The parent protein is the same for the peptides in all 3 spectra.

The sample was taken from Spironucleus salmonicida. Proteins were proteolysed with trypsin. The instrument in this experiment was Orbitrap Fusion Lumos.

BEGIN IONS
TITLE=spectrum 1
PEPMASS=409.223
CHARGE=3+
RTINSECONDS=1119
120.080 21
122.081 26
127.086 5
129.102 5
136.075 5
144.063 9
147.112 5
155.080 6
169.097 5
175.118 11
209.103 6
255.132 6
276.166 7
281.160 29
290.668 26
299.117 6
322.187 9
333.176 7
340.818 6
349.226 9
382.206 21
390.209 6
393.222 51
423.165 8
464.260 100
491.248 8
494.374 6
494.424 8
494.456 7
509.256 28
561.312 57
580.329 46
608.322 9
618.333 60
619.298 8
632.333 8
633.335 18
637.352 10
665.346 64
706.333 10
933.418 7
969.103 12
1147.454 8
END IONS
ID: AHRGSVGPAAFR
Match confidence: 99%
Fragment ions: y1 = 175.118, y2 = 322.187, y3 = 393.222, y4 = 464.260, y5 = 561.312, y5^2 = 281.160, y6 = 618.333, b2 = 209.103, b5 = 509.256, b5^2 = 255.132, b6 = 608.322, b7 = 665.346, b7^2 = 333.176, b5-H2O = 491.248, a6 = 580.329, a7 = 637.352, int. GP-CO = 127.086, int. GP = 155.080, int. PA = 169.097, Imm-F = 120.080

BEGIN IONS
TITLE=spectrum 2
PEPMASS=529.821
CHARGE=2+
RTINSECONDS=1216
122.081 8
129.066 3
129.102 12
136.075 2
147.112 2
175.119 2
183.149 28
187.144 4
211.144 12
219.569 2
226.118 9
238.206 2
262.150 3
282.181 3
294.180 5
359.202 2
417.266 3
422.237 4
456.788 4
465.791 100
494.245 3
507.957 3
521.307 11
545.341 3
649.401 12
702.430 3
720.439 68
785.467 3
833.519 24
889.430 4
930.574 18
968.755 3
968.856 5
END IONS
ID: GAPIAKVQFK
Match confidence: 99%
Fragment ions: y1 = 147.112, y2 = 294.180, y3 = 422.237, y4 = 521.307, y5 = 649.401, y6 = 720.439, y7 = 833.519, y7^2 = 417.266, y8 = 930.574, y8^2 = 465.791, b2 = 129.066, b3 = 226.118, y1-H2O = 129.102, int. PI-CO = 183.149, int. PI = 211.144, int. API = 282.181

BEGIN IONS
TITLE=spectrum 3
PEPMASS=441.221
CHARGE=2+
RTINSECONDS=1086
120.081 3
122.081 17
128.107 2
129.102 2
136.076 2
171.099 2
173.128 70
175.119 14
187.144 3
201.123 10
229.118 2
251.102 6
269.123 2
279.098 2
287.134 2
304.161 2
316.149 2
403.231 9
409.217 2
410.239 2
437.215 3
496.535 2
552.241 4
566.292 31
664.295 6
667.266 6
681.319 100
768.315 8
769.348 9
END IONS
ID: SIDYVER
Match confidence: 99%
Fragment ions: y1 = 175.119, y2 = 304.161, y3 = 403.231, y4 = 566.292, y5 = 681.319, b2 = 201.123, b3 = 316.149, y2-NH3 = 287.134, y5-NH3 = 664.295, a2 = 173.128, int. ID = 229.118, int. DY-CO = 251.102, int. DY = 279.098, Imm-Y = 136.076

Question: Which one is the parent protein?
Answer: Ribosomal protein L2 (SS50377_15865, V6LKR5).

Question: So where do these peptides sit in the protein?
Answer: AHRGSVGPAAFR (18-29), SIDYVER (30-36), GAPIAKVQFK (54-63).

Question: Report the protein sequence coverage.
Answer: 29 of 250 amino acid residues (12%).